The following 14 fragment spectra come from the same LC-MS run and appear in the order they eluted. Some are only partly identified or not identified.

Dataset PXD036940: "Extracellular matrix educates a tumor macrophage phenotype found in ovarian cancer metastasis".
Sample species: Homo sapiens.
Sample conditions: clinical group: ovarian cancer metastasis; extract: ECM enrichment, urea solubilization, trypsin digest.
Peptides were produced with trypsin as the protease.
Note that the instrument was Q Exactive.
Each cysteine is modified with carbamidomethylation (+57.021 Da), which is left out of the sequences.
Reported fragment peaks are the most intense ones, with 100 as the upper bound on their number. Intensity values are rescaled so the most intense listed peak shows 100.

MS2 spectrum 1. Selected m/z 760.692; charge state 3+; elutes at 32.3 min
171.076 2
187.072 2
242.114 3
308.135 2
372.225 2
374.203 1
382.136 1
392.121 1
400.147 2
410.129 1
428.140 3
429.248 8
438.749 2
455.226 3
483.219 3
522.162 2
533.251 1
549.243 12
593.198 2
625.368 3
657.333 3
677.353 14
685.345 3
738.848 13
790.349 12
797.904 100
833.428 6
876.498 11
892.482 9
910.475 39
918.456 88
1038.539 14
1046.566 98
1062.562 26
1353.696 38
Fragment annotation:
m/z 372.23: y4
m/z 429.25: y5 +G
m/z 625.37: y7 +PV
m/z 876.50: y10 +PPG
m/z 438.75: y10++
m/z 1046.57: y12 +P[Oxidation]G
m/z 1353.70: y15 +P[Oxidation]GH
m/z 677.35: y15++
m/z 797.90: y18++ +P[Oxidation]GA
m/z 833.43: y19++ +A
m/z 918.46: y21++ +P[Oxidation]G
m/z 187.07: b2 +GE
m/z 428.14: b5-NH3
m/z 171.08: int(P[Oxidation]G)
m/z 242.11: int(P[Oxidation]GA)
m/z 308.14: int(P[Oxidation]GH)
m/z 483.22: int(P[Oxidation]GAP[Oxidation]GA)
m/z 549.24: int(P[Oxidation]GAP[Oxidation]GH)
Peptide call: GENGSP[Oxidation]GAP[Oxidation]GAP[Oxidation]GHP[Oxidation]GPPGPVGPAGK 0.35

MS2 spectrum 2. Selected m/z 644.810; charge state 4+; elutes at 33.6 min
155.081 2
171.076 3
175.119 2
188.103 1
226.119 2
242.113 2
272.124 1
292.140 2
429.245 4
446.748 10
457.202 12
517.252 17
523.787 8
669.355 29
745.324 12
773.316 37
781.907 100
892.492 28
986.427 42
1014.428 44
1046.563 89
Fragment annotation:
m/z 429.25: y5
m/z 892.49: y10
m/z 446.75: y10++
m/z 1046.56: y12 +PG
m/z 523.79: y12++
m/z 669.36: y15++ +PGH
m/z 781.91: y18++ +PGA
m/z 773.32: b8
m/z 1014.43: b11 +P[Oxidation]GA
m/z 745.32: a8
m/z 986.43: a11
m/z 155.08: int(PG)
m/z 171.08: int(P[Oxidation]G)
m/z 226.12: int(GAP)
m/z 242.11: int(P[Oxidation]GA)
m/z 292.14: int(PGH)
m/z 517.25: int(PGAPGH)
Peptide call: GDRGENGSP[Oxidation]GAPGAPGHPGPP[Oxidation]GPVGPAGK 0.35

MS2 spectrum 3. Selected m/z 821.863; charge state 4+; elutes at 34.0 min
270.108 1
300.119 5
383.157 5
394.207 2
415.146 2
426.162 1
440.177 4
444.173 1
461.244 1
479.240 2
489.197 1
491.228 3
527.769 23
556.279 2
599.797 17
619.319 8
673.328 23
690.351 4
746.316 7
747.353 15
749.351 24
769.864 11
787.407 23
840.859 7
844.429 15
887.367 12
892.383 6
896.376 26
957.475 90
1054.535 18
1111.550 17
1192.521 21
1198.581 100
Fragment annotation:
m/z 461.24: y4
m/z 619.32: y6 +GT
m/z 690.35: y7 +A
m/z 787.41: y8 +P
m/z 394.21: y8++
m/z 844.43: y9 +G
m/z 957.48: y10 +P[Oxidation]
m/z 479.24: y10++
m/z 1054.54: y11 +P
m/z 527.77: y11++
m/z 1111.55: y12 +G
m/z 556.28: y12++
m/z 747.35: y16++
m/z 892.38: b11
m/z 1192.52: b14 +KGD
m/z 746.32: b17++ +P[Oxidation]GE
m/z 896.38: b20++ +DGQ
m/z 673.33: y7-NH3
m/z 887.37: b20-H2O++
m/z 270.11: int(GPD)
m/z 300.12: int(P[Oxidation]GE)
m/z 383.16: int(P[Oxidation]GPD)
m/z 415.15: int(DP[Oxidation]GE)
m/z 440.18: int(P[Oxidation]GPDG)
Peptide call: GPAGPP[Oxidation]GGP[Oxidation]GDKGDP[Oxidation]GEDGQP[Oxidation]GPDGPP[Oxidation]GPAGTTGQR 0.25

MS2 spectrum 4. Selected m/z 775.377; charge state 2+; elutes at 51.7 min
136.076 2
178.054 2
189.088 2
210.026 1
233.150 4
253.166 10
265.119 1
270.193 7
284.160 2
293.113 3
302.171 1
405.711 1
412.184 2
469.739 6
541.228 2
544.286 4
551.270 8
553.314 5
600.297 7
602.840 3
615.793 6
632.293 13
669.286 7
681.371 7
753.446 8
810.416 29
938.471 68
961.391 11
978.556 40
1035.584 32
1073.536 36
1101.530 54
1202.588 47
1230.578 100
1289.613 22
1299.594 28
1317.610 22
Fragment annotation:
m/z 233.15: y2 +TI
m/z 270.19: b2 +IR
m/z 553.31: b5 +PGE
m/z 681.37: b6 +Q
m/z 810.42: b7 +E
m/z 405.71: b7++
m/z 938.47: b8 +Q
m/z 469.74: b8++
m/z 1101.53: b9 +Y
m/z 551.27: b9++
m/z 1230.58: b10 +E
m/z 615.79: b10++
m/z 1317.61: b11 +S
m/z 302.17: y3-H2O
m/z 253.17: b2-NH3
m/z 1299.59: b11-H2O
m/z 1073.54: a9
m/z 1202.59: a10
m/z 1289.61: a11
m/z 189.09: int(ST)
m/z 265.12: int(YE-CO)
m/z 293.11: int(YE)
m/z 412.18: int(PGEQ)
m/z 541.23: int(PGEQE)
m/z 669.29: int(PGEQEQ)
m/z 136.08: imm(Y)
Peptide call: IRPGEQEQYESTI 0.99

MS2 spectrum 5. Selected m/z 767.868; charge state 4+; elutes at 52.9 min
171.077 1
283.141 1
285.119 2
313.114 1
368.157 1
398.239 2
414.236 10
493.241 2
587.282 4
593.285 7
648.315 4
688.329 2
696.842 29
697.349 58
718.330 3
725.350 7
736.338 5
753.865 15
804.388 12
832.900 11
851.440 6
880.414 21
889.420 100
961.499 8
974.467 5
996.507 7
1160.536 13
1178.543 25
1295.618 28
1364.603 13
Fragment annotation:
m/z 414.24: y4
m/z 697.35: y7 +PGE
m/z 996.51: y10 +NGK
m/z 1295.62: y13 +P[Oxidation]GE
m/z 648.32: y13++
m/z 696.84: y14++ +P
m/z 725.35: y15++ +G
m/z 753.87: y16++ +G
m/z 804.39: y17++ +T
m/z 832.90: y18++ +G
m/z 889.42: y19++ +P[Oxidation]
m/z 593.29: y19+++
m/z 974.47: y21++ +GL
m/z 1178.54: b13
m/z 688.33: y14-NH3++
m/z 880.41: y19-H2O++
m/z 313.11: b4-H2O
m/z 1160.54: b13-H2O
m/z 171.08: int(P[Oxidation]G)
m/z 283.14: int(GPQ)
m/z 493.24: int(PP[Oxidation]GPQ)
Peptide call: GDTGPP[Oxidation]GPQGLQGLP[Oxidation]GTGGPP[Oxidation]GENGKPGEP[Oxidation]GPK 0.20; alternatively GDTGPP[Oxidation]GPQGLQGLP[Oxidation]GTGGPP[Oxidation]GENGKP[Oxidation]GEPGPK 0.15
Localization is not certain.

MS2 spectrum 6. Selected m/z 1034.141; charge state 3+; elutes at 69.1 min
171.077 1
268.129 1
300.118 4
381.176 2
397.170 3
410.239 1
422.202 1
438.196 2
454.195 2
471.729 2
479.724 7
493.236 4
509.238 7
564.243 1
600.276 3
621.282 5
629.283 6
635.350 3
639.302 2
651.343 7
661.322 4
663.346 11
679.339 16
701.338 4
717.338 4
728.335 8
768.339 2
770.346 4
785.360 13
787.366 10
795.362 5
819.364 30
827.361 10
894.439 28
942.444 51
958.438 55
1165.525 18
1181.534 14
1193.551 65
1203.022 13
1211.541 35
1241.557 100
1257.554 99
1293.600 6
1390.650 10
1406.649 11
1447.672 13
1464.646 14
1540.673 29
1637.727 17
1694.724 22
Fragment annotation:
m/z 717.34: y7
m/z 958.44: y10 +P[Oxidation]GA
m/z 479.72: y10++
m/z 1241.56: y13 +PGE
m/z 621.28: y13++
m/z 1540.67: y16 +P[Oxidation]GE
m/z 1637.73: y17 +P
m/z 819.36: y17++
m/z 1694.72: y18 +G
m/z 1211.54: y25++
m/z 679.34: b8
m/z 1406.65: b15
m/z 894.44: y10-CH4SO
m/z 564.24: y12-NH3++
m/z 787.37: y17-CH4SO++
m/z 1203.02: y25-NH3++
m/z 661.32: b8-H2O
m/z 651.34: a8
m/z 171.08: int(P[Oxidation]G)
m/z 268.13: int(P[Oxidation]GP)
m/z 300.12: int(P[Oxidation]GE)
m/z 381.18: int(P[Oxidation]GPP[Oxidation])
m/z 397.17: int(PP[Oxidation]GE)
m/z 438.20: int(P[Oxidation]GPP[Oxidation]G)
m/z 454.20: int(P[Oxidation]GEPG)
m/z 509.24: int(P[Oxidation]GPP[Oxidation]GA)
m/z 600.28: int(P[Oxidation]GPQGF)
Peptide call: GLP[Oxidation]GPP[Oxidation]GAP[Oxidation]GPQGFQGPP[Oxidation]GEPGEP[Oxidation]GASGPM[Oxidation]GPR 0.30

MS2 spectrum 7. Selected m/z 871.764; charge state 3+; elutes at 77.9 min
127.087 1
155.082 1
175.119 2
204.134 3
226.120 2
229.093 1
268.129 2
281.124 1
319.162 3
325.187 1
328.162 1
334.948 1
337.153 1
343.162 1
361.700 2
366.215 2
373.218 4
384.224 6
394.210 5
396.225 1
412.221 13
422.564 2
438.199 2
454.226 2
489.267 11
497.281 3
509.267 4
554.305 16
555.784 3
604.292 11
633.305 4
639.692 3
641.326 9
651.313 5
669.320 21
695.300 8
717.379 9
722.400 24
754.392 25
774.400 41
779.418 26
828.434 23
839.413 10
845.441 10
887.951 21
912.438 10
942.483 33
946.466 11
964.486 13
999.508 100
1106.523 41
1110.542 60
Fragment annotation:
m/z 204.13: y2 +GK
m/z 319.16: y3 +D
m/z 489.27: y5 +GL
m/z 604.29: y6 +D
m/z 717.38: y7 +L
m/z 774.40: y8 +G
m/z 845.44: y9 +A
m/z 942.48: y10 +P
m/z 999.51: y11 +G
m/z 754.39: y16++
m/z 887.95: y19++ +PP[Oxidation]G
m/z 155.08: b2 +GP
m/z 412.22: b5 +SGL
m/z 669.32: b8 +P[Oxidation]GS
m/z 1106.52: b13
m/z 1110.54: y12-NH3
m/z 964.49: y21-NH3++
m/z 281.12: b4-H2O
m/z 394.21: b5-H2O
m/z 651.31: b8-H2O
m/z 127.09: a2
m/z 384.22: a5
m/z 641.33: a8
m/z 226.12: int(GPA)
m/z 268.13: int(P[Oxidation]GP)
m/z 343.16: int(GLDG)
m/z 396.23: int(IQGP)
m/z 438.20: int(P[Oxidation]GPP[Oxidation]G)
Peptide call: GPSGLP[Oxidation]GSP[Oxidation]GPP[Oxidation]GPP[Oxidation]GIQGPAGLDGLDGK 0.65

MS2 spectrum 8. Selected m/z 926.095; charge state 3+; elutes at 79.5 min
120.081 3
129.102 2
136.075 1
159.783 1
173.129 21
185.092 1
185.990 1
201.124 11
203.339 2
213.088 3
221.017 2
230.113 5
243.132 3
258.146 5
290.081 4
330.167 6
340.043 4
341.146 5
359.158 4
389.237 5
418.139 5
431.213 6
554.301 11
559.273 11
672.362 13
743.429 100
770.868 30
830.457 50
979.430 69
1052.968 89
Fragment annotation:
m/z 389.24: y3 +LEK
m/z 743.43: y7
m/z 830.46: y8 +S
m/z 770.87: y16++
m/z 979.43: y19++ +CEQ
m/z 1052.97: y20++ +F
m/z 201.12: b2 +SL
m/z 330.17: b3 +E
m/z 431.21: b4 +T
m/z 559.27: b5 +Q
m/z 672.36: b6 +L
m/z 129.10: y1-H2O
m/z 258.15: y2-H2O
m/z 173.13: a2
m/z 185.09: int(SP)
m/z 230.11: int(TQ)
m/z 243.13: int(LE)
m/z 290.08: int(CE)
m/z 341.15: int(ETQ-H2O)
m/z 359.16: int(ETQ)
m/z 418.14: int(CEQ)
m/z 120.08: imm(F)
Peptide call: SLETQLFCEQGDGGTEGHSPSGILEK 0.90

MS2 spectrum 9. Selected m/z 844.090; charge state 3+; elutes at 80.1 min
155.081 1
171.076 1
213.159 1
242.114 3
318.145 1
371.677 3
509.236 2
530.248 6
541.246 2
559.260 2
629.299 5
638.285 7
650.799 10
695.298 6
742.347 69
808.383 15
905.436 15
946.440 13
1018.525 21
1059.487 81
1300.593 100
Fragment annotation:
m/z 629.30: y6
m/z 742.35: y7 +P[Oxidation]
m/z 371.68: y7++
m/z 946.44: y9 +GF
m/z 1059.49: y10 +P[Oxidation]
m/z 530.25: y10++
m/z 1300.59: y13 +PGS
m/z 650.80: y13++
m/z 213.16: b2 +IV
m/z 155.08: int(GP)
m/z 171.08: int(P[Oxidation]G)
m/z 242.11: int(P[Oxidation]GA)
m/z 318.15: int(P[Oxidation]GF)
m/z 509.24: int(P[Oxidation]GPP[Oxidation]GA)
Peptide call: IVPLP[Oxidation]GPP[Oxidation]GAEGLPGSP[Oxidation]GFP[Oxidation]GPQGDR 0.30

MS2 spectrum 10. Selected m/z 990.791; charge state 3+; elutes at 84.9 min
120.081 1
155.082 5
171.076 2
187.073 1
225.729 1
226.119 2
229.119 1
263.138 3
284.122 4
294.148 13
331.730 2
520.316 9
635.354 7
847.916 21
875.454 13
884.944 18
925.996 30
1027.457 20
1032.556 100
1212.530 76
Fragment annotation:
m/z 294.15: y2 +M[Oxidation]K
m/z 520.32: y4 +II
m/z 155.08: b2 +GP
m/z 284.12: b3 +E
m/z 1027.46: b11
m/z 1212.53: b13 +QG
m/z 171.08: int(P[Oxidation]G)
m/z 187.07: int(EG)
m/z 226.12: int(PQ)
m/z 229.12: int(LD)
Peptide call: GPEGPQGPP[Oxidation]GHQGPP[Oxidation]GPDECEILDIIM[Oxidation]K 0.30

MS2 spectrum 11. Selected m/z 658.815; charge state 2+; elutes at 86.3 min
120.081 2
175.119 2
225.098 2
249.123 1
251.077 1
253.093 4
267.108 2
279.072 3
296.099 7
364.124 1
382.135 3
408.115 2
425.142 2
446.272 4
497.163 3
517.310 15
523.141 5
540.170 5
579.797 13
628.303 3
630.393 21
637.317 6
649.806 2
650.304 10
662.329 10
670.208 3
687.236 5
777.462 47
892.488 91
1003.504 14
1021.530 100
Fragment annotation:
m/z 175.12: y1 +R
m/z 446.27: y4 +SLA
m/z 517.31: y5 +A
m/z 630.39: y6 +L
m/z 777.46: y7 +F
m/z 892.49: y8 +D
m/z 1021.53: y9 +E
m/z 579.80: y10++ +H
m/z 296.10: b2 +[Carbamyl]-DH
m/z 425.14: b3 +E
m/z 540.17: b4 +D
m/z 687.24: b5 +F
m/z 649.81: prec-H2O++
m/z 650.30: prec-NH3++
m/z 267.11: int(HE)
m/z 364.12: int(HED-H2O)
m/z 382.14: int(HED)
m/z 120.08: imm(F)
Peptide call: [Carbamyl]-DHEDFLASLAR 0.90

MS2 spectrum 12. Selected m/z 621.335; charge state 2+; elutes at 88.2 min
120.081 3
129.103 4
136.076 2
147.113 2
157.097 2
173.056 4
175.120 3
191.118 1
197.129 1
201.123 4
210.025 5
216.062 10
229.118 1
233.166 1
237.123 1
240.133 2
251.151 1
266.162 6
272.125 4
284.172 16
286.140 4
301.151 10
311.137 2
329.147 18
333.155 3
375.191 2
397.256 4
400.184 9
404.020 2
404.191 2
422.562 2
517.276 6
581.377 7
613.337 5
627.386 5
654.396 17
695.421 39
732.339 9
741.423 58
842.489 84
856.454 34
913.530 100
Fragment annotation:
m/z 147.11: y1 +K
m/z 284.17: y2 +H
m/z 397.26: y3 +I
m/z 581.38: y5 +AL
m/z 695.42: y6 +N
m/z 842.49: y7 +F
m/z 913.53: y8 +A
m/z 216.06: b2 +[Carbamyl]-DG
m/z 329.15: b3 +L
m/z 400.18: b4 +A
m/z 732.34: b7 +FNA
m/z 129.10: y1-H2O
m/z 266.16: y2-H2O
m/z 311.14: b3-H2O
m/z 301.15: a3
m/z 251.15: int(IH)
m/z 333.16: int(AFN)
m/z 404.19: int(AFNA)
m/z 120.08: imm(F)
Peptide call: [Carbamyl]-DGLAFNALIHK 0.80

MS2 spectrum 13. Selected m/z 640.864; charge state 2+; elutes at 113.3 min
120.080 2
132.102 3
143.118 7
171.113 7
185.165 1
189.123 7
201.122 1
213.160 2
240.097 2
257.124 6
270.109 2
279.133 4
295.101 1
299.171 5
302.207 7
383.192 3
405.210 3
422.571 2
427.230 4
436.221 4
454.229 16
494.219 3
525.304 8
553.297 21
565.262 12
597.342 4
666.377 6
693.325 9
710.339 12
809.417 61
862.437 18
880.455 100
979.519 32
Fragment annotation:
m/z 132.10: y1 +I
m/z 189.12: y2 +G
m/z 302.21: y3 +L
m/z 171.11: b2 +AV
m/z 299.17: b3 +Q
m/z 427.23: b4 +Q
m/z 809.42: b8
m/z 880.46: b9 +A
m/z 979.52: b10 +V
m/z 862.44: b9-H2O
m/z 143.12: a2
m/z 185.17: int(VL-CO)
m/z 213.16: int(VL)
m/z 257.12: int(QQ)
m/z 270.11: int(PDG)
m/z 383.19: int(PDGL)
m/z 454.23: int(PDGLA)
m/z 553.30: int(PDGLAV)
Peptide call: AVQQPDGLAVLGI 0.99

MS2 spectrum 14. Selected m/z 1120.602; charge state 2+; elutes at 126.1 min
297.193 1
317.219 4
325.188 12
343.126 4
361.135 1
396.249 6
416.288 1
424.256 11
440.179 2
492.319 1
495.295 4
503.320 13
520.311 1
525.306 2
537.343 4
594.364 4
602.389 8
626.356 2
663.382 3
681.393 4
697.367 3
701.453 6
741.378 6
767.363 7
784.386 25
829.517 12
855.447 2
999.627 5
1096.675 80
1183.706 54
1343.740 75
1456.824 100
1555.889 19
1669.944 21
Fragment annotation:
m/z 317.22: y3 +GIK
m/z 416.29: y4 +V
m/z 503.32: y5 +S
m/z 602.39: y6 +V
m/z 701.45: y7 +V
m/z 829.52: y8 +Q
m/z 999.63: y10 +GI
m/z 1096.68: y11 +P
m/z 1183.71: y12 +S
m/z 1343.74: y13 +C
m/z 1456.82: y14 +L
m/z 1555.89: y15 +V
m/z 1669.94: y16 +N
m/z 361.14: b3 +[Carbamyl]-DTT
m/z 784.39: b7
m/z 343.13: b3-H2O
m/z 440.18: b4-H2O
m/z 767.36: b7-NH3
m/z 325.19: int(PLN)
m/z 424.26: int(PLNV)
m/z 495.30: int(PGIQV)
m/z 537.34: int(PLNVL)
m/z 594.36: int(PGIQVV)
m/z 697.37: int(PLNVLC)
Peptide call: [Carbamyl]-DTTPLNVLCSPGIQVVSVGIK 0.30